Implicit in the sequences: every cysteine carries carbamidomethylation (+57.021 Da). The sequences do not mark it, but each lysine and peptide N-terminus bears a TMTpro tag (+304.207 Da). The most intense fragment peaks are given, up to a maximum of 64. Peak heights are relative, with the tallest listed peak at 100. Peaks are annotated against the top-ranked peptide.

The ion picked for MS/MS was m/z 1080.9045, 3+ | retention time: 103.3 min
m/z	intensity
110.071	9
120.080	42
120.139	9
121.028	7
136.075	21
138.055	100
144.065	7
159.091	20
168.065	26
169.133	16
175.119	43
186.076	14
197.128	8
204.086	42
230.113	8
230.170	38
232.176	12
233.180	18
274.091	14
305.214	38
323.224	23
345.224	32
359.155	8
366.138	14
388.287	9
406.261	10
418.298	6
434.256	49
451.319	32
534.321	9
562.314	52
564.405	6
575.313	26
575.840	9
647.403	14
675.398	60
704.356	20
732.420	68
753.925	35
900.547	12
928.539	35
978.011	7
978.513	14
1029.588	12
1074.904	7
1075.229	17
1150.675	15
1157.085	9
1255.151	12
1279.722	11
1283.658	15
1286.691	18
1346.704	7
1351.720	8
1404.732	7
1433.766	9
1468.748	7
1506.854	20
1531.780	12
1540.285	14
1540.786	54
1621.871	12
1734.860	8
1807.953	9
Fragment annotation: 175.119 y1 | 345.224 y3 | 575.313 y5 | 1150.675 y7 | 575.840 y7++ | 1279.722 y8 | 1506.854 y10 | 753.925 y10++ | 1621.871 y11 | 1807.953 y12 | 978.011 y13++ | 1157.085 y16++ | 1255.151 y18++ | 1283.658 y19++ | 434.256 b1 | 562.314 b2 | 675.398 b3 | 732.420 b4 | 928.539 b6 | 1029.588 b7 | 1286.691 b9 | 1433.766 b10 | 1734.860 b12 | 1468.748 b20-NH3++ | 406.261 a1 | 534.321 a2 | 647.403 a3 | 900.547 a6 | 1074.904 precursor-H2O+++ | 1075.229 precursor-NH3+++ | 169.133 internal PV-CO | 197.128 internal PV | 230.113 internal TQ | 359.155 internal TQE | 120.080 F immonium | 159.091 W immonium | 305.214 whole tag | 978.513 y13++ M+1
Candidates, best first:
* EQLGPVTQEFWDNLEKE[Methyl]TEGLR (0.80)
* EQLGPVTQEFWDNLE[Methyl]KETEGLR (0.05)
* other (0.15)
From protein: Apolipoprotein A-I (APOA1, P02647)
Residues: 86-107
Species: Homo sapiens
Neutral mass: 3239.692 Da

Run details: The biological source of the sample is Homo sapiens. Digestion of the proteins employed trypsin. Note that the data were acquired on Orbitrap Exploris 480 with HCD fragmentation.